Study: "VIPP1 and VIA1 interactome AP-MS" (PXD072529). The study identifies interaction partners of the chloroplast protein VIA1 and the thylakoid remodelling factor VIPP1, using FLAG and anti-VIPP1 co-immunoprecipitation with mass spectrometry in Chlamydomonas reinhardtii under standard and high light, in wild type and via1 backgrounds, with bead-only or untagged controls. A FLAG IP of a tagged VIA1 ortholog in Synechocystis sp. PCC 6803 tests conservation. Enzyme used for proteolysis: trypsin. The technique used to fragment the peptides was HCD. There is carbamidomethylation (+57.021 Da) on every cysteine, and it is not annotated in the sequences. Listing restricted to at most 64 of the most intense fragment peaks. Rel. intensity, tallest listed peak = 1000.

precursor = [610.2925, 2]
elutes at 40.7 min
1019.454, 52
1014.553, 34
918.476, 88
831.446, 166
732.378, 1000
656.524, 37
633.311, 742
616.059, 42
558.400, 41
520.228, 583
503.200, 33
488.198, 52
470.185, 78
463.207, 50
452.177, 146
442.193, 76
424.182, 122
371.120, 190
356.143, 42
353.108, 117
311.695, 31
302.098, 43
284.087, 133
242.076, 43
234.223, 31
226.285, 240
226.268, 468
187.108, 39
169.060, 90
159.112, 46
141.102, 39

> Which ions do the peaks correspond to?
463.21	y3+ +QCR
520.23	y4+ +G
633.31	y5+ +I
732.38	y6+ +V
831.45	y7+ +V
918.48	y8+ +S
302.10	b3+ +EGD
488.20	b5+ +SV
503.20	y4-NH3+
169.06	b2-H2O+
284.09	b3-H2O+
371.12	b4-H2O+
470.19	b5-H2O+
159.11	int. SV-CO
187.11	int. SV

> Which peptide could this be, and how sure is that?
EGDSVVIGQCR [0.99]

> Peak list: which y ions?
y3, y4, y5, y6, y7 and y8.

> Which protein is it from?
Small ribosomal subunit protein uS17 N-terminal domain-containing protein (CHLRE_12g514500v5, A8JHC3, Chlamydomonas reinhardtii), residues 119 to 129.

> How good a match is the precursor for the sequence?
From the calculated m/z, 610.2904, an error of +3.4 ppm follows.

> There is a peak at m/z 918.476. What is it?
At m/z 918.476 the ion is y8+, which denotes the last 8 residues (SVVIGQCR), charge 1+.